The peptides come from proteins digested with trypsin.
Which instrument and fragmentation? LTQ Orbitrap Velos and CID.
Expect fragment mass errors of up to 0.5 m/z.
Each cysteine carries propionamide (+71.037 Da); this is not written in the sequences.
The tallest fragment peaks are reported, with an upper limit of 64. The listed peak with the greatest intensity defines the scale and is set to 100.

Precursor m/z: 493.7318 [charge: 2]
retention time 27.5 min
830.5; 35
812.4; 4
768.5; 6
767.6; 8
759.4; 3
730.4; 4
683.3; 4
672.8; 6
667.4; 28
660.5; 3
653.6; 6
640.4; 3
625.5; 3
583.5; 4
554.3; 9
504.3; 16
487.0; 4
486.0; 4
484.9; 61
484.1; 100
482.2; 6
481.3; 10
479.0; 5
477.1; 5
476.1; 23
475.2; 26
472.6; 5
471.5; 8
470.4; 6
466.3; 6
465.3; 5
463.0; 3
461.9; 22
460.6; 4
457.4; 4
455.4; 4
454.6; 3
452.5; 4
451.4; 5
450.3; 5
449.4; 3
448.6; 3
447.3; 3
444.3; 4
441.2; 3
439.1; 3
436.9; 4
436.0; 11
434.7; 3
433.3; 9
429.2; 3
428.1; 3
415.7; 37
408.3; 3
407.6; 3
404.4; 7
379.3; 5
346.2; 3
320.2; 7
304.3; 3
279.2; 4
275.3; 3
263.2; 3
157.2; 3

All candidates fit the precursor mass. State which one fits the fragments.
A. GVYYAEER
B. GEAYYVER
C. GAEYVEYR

Choose A, GVYYAEER.

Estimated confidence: 99%
Peaks accounted for: {"415.7": "y6^2", "830.5": "y6", "667.4": "y5", "504.3": "y4", "433.3": "y3", "554.3": "b5", "320.2": "b3", "683.3": "b6", "304.3": "y2"}